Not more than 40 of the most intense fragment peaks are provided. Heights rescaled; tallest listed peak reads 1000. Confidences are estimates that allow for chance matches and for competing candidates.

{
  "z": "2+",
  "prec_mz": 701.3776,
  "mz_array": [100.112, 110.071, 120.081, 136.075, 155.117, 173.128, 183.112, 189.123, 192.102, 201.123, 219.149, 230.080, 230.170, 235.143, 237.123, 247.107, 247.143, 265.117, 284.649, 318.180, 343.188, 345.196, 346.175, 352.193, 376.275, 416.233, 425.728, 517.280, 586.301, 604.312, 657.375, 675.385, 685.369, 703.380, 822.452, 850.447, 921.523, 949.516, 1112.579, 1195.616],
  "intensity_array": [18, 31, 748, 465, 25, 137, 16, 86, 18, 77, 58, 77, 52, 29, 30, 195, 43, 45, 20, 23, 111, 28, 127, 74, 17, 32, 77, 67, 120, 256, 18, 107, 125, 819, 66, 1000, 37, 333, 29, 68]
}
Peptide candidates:
* [TMT6plex]-DATSVFVYTVA, near certain
Formula: C62[13C]4H101N12[15N]O20; Matched intensity: 88%; Bonds covered: 9 of 10; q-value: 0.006; Organism: Nematostella vectensis; Neutral mass: 1400.741 Da
Explained peaks:
  189.123 y2
  345.196 b1
  416.233 b2
  517.280 b3
  604.312 b4
  703.380 b5
  850.447 b6
  949.516 b7
  1112.579 b8
  586.301 b4-H2O
  685.369 b5-H2O
  1195.616 b9-H2O
  675.385 a5
  822.452 a6
  921.523 a7
  173.128 internal TV-CO
  183.112 internal TV-H2O
  201.123 internal TV
  219.149 internal VF-CO
  237.123 internal YT-CO
  247.107 internal YT-H2O
  247.143 internal VF
  265.117 internal YT
  120.081 imm F
  136.075 imm Y
  230.170 tag ion

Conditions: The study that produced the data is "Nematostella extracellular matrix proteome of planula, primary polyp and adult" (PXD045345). The biological source of the sample is Nematostella vectensis. Recorded for this sample: material: decellularized mesoglea (extracellular matrix). Cleavage enzyme: trypsin. The measurements were made on Q Exactive.